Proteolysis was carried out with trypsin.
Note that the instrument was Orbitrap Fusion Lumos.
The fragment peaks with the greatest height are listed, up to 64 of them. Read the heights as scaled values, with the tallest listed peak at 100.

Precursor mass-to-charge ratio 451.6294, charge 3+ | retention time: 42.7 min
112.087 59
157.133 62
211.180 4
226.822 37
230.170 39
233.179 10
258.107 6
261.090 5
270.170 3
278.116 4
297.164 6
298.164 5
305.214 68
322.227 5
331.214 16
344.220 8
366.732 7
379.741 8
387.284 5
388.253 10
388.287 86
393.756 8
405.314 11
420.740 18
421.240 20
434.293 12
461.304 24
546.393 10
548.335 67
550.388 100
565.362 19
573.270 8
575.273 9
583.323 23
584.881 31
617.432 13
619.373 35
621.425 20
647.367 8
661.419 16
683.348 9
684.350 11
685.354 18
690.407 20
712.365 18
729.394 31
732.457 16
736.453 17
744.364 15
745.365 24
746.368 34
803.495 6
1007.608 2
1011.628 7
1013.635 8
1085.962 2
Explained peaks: 550.388 -> y2+ +VK[+304.2071], 621.425 -> y3+ +A, 736.453 -> y4+ +D, 584.881 -> y5++ +K[+304.2071], 617.432 -> b3+ +ALK[+304.2071], 732.457 -> b4+ +D, 366.732 -> b4++, 803.495 -> b5+ +A, 434.293 -> y1-NH3+, 157.133 -> a2+, 619.373 -> K[+304.2071]DA internal, 661.419 -> LK[+304.2071]D internal, 305.214 -> intact tag
Interpretation: ALK[+304.2071]DAVK[+304.2071]
Assignment confidence: strong, 95%
Modifications: a TMTpro tag on K3 and a TMTpro tag on K7; Cleavages seen: 4 of 6; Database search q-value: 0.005